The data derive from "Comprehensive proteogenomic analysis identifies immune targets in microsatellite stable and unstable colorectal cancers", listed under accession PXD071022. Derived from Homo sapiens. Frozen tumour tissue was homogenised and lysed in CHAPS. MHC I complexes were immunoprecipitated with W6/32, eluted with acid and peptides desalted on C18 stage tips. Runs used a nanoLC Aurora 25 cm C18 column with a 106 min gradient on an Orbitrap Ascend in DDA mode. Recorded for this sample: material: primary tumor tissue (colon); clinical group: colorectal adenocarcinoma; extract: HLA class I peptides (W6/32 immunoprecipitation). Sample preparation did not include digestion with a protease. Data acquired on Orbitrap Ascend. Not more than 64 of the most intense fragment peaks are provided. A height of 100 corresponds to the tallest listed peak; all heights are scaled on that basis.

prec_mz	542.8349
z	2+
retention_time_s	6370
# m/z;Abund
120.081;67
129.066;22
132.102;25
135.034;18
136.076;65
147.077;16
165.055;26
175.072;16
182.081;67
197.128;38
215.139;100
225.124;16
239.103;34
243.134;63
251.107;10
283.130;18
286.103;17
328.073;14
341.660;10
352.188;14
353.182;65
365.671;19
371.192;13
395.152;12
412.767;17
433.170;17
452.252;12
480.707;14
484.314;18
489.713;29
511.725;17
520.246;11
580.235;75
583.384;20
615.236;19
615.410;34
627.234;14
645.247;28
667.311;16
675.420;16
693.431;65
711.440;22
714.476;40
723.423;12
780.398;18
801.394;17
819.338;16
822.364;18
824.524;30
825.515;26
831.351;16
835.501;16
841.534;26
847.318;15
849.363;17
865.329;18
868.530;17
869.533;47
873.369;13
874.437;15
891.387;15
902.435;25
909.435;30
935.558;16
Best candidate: ELQVKLLEL
How sure: 99%
Could also be: none
Modified residues: none; Monoisotopic mass: 1083.6540 Da; Mass error: +1.2 ppm; Matched intensity: 34%; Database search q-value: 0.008; Protein: Integrin beta-4 (ITGB4, P16144); Location: 1056-1064; Organism: Homo sapiens
Fragment annotation: 132.10 (y1) | 615.41 (y5) | 714.48 (y6) | 243.13 (b2) | 371.19 (b3) | 711.44 (b6) | 824.52 (b7) | 412.77 (b7^2+) | 825.52 (y7-NH3) | 225.12 (b2-H2O) | 353.18 (b3-H2O) | 452.25 (b4-H2O) | 693.43 (b6-H2O) | 935.56 (b8-H2O) | 215.14 (a2) | 484.31 (KLLE internal)